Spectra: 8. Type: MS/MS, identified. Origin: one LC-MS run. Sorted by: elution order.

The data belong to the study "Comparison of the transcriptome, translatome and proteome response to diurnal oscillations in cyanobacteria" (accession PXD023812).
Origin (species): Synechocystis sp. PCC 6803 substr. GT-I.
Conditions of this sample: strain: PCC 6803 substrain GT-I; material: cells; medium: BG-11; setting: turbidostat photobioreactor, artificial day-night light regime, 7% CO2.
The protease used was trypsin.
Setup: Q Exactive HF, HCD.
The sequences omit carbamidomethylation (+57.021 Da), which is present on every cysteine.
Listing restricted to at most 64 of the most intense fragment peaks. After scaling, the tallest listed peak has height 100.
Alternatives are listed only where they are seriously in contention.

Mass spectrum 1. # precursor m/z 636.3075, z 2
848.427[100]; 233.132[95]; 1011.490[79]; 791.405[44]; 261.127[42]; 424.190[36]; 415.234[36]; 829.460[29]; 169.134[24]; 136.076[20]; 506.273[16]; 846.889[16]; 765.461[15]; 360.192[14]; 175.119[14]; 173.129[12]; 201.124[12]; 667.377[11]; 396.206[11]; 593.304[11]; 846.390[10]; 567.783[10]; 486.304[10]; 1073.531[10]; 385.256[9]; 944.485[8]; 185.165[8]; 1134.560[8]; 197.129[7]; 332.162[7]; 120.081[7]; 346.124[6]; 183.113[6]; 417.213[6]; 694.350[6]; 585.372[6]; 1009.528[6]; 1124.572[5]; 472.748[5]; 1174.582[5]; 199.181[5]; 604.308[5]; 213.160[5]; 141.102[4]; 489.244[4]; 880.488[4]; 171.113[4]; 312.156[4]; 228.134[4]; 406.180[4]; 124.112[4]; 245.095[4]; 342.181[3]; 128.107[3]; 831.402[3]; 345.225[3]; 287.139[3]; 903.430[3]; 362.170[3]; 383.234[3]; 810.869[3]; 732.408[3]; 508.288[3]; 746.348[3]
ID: M[Oxidation]LYGPTSPYAR
P(correct): 99%
Mods: oxidation on M1
Protein's organism: Synechocystis sp.
Stretches of unproven order: P8-A10
Peak annotations: imm Y = 136.076 | y(1) = 175.119 | b(2)-CH4SO = 197.129 | a(2) = 233.132 | b(2) = 261.127 | int. PYA = 332.162 | b(3)-CH4SO = 360.192 | y(7)++ = 396.206 | b(3)-H2O = 406.180 | b(4)-CH4SO = 417.213 | b(3) = 424.190 | y(4)-NH3 = 489.244 | y(4) = 506.273 | y(5) = 593.304 | parent-CH4SO++ = 604.308 | y(6) = 694.350 | y(7) = 791.405 | y(8)-NH3 = 831.402 | y(8) = 848.427 | y(9) = 1011.490 | y(10) = 1124.572

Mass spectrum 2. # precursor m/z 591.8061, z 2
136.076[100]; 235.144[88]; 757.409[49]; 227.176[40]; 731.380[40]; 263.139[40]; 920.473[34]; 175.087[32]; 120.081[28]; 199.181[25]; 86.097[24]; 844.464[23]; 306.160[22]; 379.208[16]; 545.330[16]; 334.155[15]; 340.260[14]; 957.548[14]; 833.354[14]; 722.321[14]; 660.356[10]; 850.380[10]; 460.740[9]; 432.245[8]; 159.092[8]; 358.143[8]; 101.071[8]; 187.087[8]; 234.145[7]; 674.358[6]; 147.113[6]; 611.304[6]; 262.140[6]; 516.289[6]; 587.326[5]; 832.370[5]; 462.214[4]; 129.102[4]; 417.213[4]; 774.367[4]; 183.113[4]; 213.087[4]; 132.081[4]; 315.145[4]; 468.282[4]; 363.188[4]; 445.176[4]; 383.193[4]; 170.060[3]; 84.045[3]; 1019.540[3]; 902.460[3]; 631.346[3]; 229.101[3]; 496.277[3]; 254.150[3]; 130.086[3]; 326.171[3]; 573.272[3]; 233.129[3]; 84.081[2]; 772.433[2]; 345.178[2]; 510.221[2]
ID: YVYPDLGLDK
P(correct): 99%
Mods: none
Protein's organism: Synechocystis sp.
Stretches of unproven order: G7-L8
Peak annotations: imm K-NH3 = 84.081 | imm L/I = 86.097 | y(1)-H2O = 129.102 | y(1)-NH3 = 130.086 | imm Y = 136.076 | y(1) = 147.113 | int. PD = 213.087 | a(2) = 235.144 | y(2) = 262.140 | b(2) = 263.139 | int. PDL = 326.171 | y(7)++ = 379.208 | int. PDLG = 383.193 | y(4) = 432.245 | y(8)++ = 460.740 | int. PDLGL = 496.277 | y(5) = 545.330 | int. PDLGLD = 611.304 | y(6) = 660.356 | y(7) = 757.409 | y(8)-H2O = 902.460 | y(8) = 920.473 | y(9) = 1019.540
Likely co-fragmented peptide: FWQMPMESK (2+, m/z 592.27): y(2) = 234.145 | b(2) = 334.155 | y(3) = 363.188 | b(3) = 462.214 | y(6) = 722.321 | y(7) = 850.380

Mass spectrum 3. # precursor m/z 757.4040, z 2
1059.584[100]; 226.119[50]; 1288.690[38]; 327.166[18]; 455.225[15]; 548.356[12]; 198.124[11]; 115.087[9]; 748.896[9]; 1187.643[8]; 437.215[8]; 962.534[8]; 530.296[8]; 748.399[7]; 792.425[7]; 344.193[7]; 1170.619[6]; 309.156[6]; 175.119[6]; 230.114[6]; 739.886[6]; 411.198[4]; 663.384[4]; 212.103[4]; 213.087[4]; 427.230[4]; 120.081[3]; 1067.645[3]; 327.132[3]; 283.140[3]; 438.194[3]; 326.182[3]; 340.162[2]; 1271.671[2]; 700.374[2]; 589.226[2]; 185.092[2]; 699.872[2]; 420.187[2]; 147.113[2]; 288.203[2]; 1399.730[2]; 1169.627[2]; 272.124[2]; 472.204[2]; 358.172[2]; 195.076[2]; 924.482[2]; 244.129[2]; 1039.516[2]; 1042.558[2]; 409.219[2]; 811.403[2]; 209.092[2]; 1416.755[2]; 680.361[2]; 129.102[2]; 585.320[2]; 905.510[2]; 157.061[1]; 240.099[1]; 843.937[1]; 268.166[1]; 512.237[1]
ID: PQTQPGIEDFLLR
P(correct): 99%
Mods: none
Protein's organism: Synechocystis sp.
Stretches of unproven order: F10-L11
Peak annotations: imm F = 120.081 | y(1) = 175.119 | a(2) = 198.124 | b(2)-NH3 = 209.092 | int. QT-H2O = 212.103 | b(2) = 226.119 | int. QT = 230.114 | int. PGI = 268.166 | int. QPG = 283.140 | y(2) = 288.203 | b(3)-H2O = 309.156 | b(3) = 327.166 | int. QTQ-H2O = 340.162 | int. QTQ = 358.172 | a(4) = 427.230 | b(4)-H2O = 437.215 | b(4)-NH3 = 438.194 | b(4) = 455.225 | int. PGIED = 512.237 | y(9)++ = 530.296 | y(4) = 548.356 | y(10)-H2O++ = 585.320 | y(5) = 663.384 | y(12)-H2O++ = 699.872 | y(12)-H2O++ iso1 = 700.374 | parent-H2O++ = 748.399 | parent-NH3++ = 748.896 | y(6) = 792.425 | y(7) = 905.510 | y(8) = 962.534 | y(9)-NH3 = 1042.558 | y(9) = 1059.584 | y(10)-H2O = 1169.627 | y(10)-NH3 = 1170.619 | y(10) = 1187.643 | y(11)-NH3 = 1271.671 | y(11) = 1288.690 | y(12)-NH3 = 1399.730 | y(12) = 1416.755

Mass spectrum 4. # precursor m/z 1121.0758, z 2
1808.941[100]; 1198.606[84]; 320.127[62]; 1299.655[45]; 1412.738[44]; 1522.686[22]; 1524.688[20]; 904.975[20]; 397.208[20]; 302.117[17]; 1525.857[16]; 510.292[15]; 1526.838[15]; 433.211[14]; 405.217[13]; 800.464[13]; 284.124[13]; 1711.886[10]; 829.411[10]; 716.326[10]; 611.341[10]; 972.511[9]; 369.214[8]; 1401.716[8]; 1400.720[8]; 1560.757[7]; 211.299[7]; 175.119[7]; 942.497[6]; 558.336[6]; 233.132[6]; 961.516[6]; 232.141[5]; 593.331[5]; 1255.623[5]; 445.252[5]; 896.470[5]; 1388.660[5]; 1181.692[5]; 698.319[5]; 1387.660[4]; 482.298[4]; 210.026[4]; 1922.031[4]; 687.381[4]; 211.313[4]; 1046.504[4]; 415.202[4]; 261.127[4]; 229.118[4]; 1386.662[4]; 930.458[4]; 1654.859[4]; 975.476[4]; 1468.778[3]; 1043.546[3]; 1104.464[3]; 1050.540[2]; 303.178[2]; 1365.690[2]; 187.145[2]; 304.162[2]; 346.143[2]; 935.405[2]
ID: ATM[Oxidation]IPGEIITPEGDIELNVGR
P(correct): 99%
Mods: oxidation on M3
Protein's organism: Synechocystis sp.
Stretches of unproven order: A1-M3, P11-E12, G13-D14, N18-V19
Peak annotations: y(1) = 175.119 | int. DI = 229.118 | y(2) = 232.141 | int. M[Oxidation]I-CO = 233.132 | int. M[Oxidation]I = 261.127 | int. PGE = 284.124 | b(3)-H2O = 302.117 | b(3) = 320.127 | b(4)-CH4SO = 369.214 | int. IPGE = 397.208 | a(4) = 405.217 | b(4)-H2O = 415.202 | b(4) = 433.211 | y(4) = 445.252 | int. PGEII = 510.292 | y(5) = 558.336 | int. PGEIIT = 611.341 | y(6) = 687.381 | b(7)-H2O = 698.319 | b(7) = 716.326 | y(7) = 800.464 | b(8) = 829.411 | y(17)++ = 904.975 | b(9) = 942.497 | y(18)++ = 961.516 | y(9) = 972.511 | b(10) = 1043.546 | y(11) = 1198.606 | y(12) = 1299.655 | y(13) = 1412.738 | y(15) = 1654.859 | y(16) = 1711.886 | y(17) = 1808.941 | y(18) = 1922.031

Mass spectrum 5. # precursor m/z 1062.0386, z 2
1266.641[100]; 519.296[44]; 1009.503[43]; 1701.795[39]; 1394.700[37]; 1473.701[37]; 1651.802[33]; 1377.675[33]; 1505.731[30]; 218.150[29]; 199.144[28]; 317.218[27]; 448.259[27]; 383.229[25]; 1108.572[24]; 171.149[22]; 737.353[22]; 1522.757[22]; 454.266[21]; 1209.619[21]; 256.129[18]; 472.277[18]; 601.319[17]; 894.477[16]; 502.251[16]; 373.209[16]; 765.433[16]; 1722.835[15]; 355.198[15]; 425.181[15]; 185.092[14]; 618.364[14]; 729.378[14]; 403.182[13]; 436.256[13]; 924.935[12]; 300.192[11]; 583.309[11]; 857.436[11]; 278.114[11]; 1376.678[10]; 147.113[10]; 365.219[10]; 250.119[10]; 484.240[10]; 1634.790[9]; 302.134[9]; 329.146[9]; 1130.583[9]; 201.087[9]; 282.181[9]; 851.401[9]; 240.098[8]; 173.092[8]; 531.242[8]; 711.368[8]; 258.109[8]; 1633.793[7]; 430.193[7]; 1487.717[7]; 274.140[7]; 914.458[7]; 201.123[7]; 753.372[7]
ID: VVTTAEQQGTVDEFVAMVAK
P(correct): 99%
Mods: none
Protein's organism: Synechocystis sp.
Stretches of unproven order: none
Peak annotations: y(1) = 147.113 | a(2) = 171.149 | int. TA = 173.092 | b(2) = 199.144 | int. AE = 201.087 | y(2)-NH3 = 201.123 | y(2) = 218.150 | int. EQ-H2O = 240.098 | int. TTA-H2O = 256.129 | int. EQ = 258.109 | int. TTA = 274.140 | b(3)-H2O = 282.181 | b(3) = 300.192 | int. TAE = 302.134 | y(3) = 317.218 | int. AEQ = 329.146 | int. VTTA = 373.209 | b(4)-H2O = 383.229 | int. TTAE = 403.182 | int. TAEQ = 430.193 | y(4) = 448.259 | b(5)-H2O = 454.266 | b(5) = 472.277 | y(5) = 519.296 | b(6)-H2O = 583.309 | b(6) = 601.319 | y(6) = 618.364 | b(7)-H2O = 711.368 | b(7) = 729.378 | y(14)-NH3++ = 753.372 | y(7) = 765.433 | b(8) = 857.436 | y(8) = 894.477 | b(9) = 914.458 | y(9) = 1009.503 | y(10) = 1108.572 | y(11) = 1209.619 | y(12) = 1266.641 | y(13)-H2O = 1376.678 | y(13)-NH3 = 1377.675 | y(13) = 1394.700 | y(14) = 1522.757 | y(15)-H2O = 1633.793 | y(15)-H2O iso1 = 1634.790 | y(15) = 1651.802 | y(16) = 1722.835

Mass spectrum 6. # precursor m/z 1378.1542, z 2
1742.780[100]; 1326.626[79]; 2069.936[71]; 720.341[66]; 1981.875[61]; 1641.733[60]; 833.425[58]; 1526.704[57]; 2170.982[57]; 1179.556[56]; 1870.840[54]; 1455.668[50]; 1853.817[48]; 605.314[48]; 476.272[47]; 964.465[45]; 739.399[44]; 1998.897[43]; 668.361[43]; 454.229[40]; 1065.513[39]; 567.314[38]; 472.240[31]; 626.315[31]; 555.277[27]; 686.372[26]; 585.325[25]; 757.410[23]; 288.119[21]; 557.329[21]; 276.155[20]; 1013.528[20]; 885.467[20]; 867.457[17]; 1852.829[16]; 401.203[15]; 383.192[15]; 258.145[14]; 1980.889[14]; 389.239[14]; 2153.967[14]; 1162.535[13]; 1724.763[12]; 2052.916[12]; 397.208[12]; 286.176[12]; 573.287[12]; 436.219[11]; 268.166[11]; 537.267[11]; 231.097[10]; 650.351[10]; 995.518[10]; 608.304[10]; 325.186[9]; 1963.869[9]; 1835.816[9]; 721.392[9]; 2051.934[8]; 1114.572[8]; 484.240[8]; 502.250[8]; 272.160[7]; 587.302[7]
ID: ALTEGLTAQQTDAEFNTMLDESIEK
P(correct): 99%
Mods: none
Protein's organism: Synechocystis sp.
Stretches of unproven order: A1-T3, E4-G5, E24-K25
Peak annotations: int. TE = 231.097 | y(2)-H2O = 258.145 | b(3)-H2O = 268.166 | int. GLT = 272.160 | y(2) = 276.155 | b(3) = 286.176 | int. TEG = 288.119 | y(3) = 389.239 | b(4)-H2O = 397.208 | int. LTEG = 401.203 | b(5)-H2O = 454.229 | b(5) = 472.240 | y(4) = 476.272 | a(6) = 557.329 | b(6)-H2O = 567.314 | b(6) = 585.325 | y(5)-H2O = 587.302 | y(5) = 605.314 | b(7)-H2O = 668.361 | b(7) = 686.372 | y(6) = 720.341 | b(8)-H2O = 739.399 | b(8) = 757.410 | y(7) = 833.425 | b(9)-H2O = 867.457 | b(9) = 885.467 | y(8) = 964.465 | b(10)-H2O = 995.518 | b(10) = 1013.528 | y(9) = 1065.513 | b(11) = 1114.572 | y(10)-NH3 = 1162.535 | y(10) = 1179.556 | y(11) = 1326.626 | y(12) = 1455.668 | y(13) = 1526.704 | y(14) = 1641.733 | y(15)-H2O = 1724.763 | y(15) = 1742.780 | y(16)-H2O = 1852.829 | y(16)-NH3 = 1853.817 | y(16) = 1870.840 | y(17)-H2O = 1980.889 | y(17)-NH3 = 1981.875 | y(17) = 1998.897 | y(18)-H2O = 2051.934 | y(18)-NH3 = 2052.916 | y(18) = 2069.936 | y(19)-NH3 = 2153.967 | y(19) = 2170.982

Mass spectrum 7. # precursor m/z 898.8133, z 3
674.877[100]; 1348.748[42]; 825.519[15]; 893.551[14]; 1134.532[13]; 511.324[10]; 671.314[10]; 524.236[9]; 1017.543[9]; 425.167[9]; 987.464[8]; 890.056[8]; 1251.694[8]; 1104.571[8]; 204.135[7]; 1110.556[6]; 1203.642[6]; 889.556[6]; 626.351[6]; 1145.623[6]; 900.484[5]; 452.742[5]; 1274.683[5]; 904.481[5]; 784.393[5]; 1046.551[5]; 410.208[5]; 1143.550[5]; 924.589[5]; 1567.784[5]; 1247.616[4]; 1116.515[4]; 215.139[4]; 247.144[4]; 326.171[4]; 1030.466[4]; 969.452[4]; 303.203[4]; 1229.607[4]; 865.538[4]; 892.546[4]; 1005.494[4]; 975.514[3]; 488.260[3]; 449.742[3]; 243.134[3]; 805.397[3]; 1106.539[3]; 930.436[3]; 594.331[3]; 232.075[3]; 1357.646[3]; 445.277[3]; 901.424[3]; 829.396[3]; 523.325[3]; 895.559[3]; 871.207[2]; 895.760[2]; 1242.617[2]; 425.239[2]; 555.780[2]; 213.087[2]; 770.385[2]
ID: EIVETEQTGFLVPPDDVPALVAAVGK
P(correct): 99%
Mods: none
Protein's organism: Synechocystis sp.
Stretches of unproven order: E1-I2, V3-Q7, P14-D16, P18-V21, G25-K26
Peak annotations: y(2) = 204.135 | int. PD = 213.087 | a(2) = 215.139 | b(2) = 243.134 | y(3) = 303.203 | int. PPDD = 425.167 | y(5) = 445.277 | int. PALVAA = 523.325 | int. PPDDV = 524.236 | y(13)++ = 626.351 | y(14)++ = 674.877 | y(9) = 825.519 | b(7) = 829.396 | y(10) = 924.589 | b(8) = 930.436 | b(9)-H2O = 969.452 | b(9) = 987.464 | a(10) = 1106.539 | b(10)-H2O = 1116.515 | b(10) = 1134.532 | b(11)-H2O = 1229.607 | b(11) = 1247.616 | y(13) = 1251.694 | y(25)-NH3++ = 1274.683 | y(14) = 1348.748

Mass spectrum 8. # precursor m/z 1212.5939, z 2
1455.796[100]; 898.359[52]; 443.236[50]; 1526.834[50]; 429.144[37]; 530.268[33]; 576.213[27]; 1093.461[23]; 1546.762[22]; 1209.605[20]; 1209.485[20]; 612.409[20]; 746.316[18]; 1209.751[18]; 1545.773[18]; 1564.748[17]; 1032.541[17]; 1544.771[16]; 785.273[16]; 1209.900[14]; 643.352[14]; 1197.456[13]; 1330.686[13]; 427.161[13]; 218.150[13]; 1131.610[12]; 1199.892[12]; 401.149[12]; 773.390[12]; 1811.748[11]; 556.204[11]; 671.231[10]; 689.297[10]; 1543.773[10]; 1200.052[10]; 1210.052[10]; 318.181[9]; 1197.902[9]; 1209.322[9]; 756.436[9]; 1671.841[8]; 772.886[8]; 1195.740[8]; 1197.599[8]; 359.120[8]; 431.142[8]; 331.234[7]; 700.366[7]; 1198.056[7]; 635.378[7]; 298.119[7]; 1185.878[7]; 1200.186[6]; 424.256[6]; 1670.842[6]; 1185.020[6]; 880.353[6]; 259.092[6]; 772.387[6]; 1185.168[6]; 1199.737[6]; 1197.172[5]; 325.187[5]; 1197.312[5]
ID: [Gln->pyro-Glu]-QWEEDNIAPQVVFEILSPGNR
P(correct): 99%
Mods: cyclisation to pyroglutamate on the N-terminus
Protein's organism: Synechocystis sp.
Stretches of unproven order: Q1-W2, P9-V11, F13-E14, P18-R21
Peak annotations: int. EE = 259.092 | b(2) = 298.119 | int. PQV = 325.187 | int. EDN = 359.120 | int. PQVV = 424.256 | b(3) = 427.161 | y(4) = 443.236 | y(5) = 530.268 | b(4) = 556.204 | y(6) = 643.352 | b(5) = 671.231 | int. PQVVFE = 700.366 | y(7) = 756.436 | b(6) = 785.273 | b(7)-H2O = 880.353 | b(7) = 898.359 | y(9) = 1032.541 | y(10) = 1131.610 | y(13) = 1455.796 | y(14) = 1526.834